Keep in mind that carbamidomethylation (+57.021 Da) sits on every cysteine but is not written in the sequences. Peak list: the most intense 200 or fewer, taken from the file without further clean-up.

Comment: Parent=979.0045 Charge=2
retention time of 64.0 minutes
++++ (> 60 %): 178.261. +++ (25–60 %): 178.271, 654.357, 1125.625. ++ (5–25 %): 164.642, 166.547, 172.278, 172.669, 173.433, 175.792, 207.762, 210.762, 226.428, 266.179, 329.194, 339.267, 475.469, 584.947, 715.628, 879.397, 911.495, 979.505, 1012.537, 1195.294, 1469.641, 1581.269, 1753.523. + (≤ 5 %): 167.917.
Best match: FDTGSGPAVLTSAVPVEPGR (strong, 90%)
Share of listed intensity explained: 24%
Backbone bonds with an ion: 5 of 19
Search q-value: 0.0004
Neutral mass: 1955.994 Da
Order taken from the database: F1-V9, S12-V14, P15-E17, P18-R20
Peak identities: y3+ = 329.194, y6+ = 654.357, y9+ = 911.495, y10+ = 1012.537, y11+ = 1125.625

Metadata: The sample: organism: Papio (baboon). Digestion protease: trypsin. Recorded with HCD fragmentation (instrument: Orbitrap Fusion Lumos).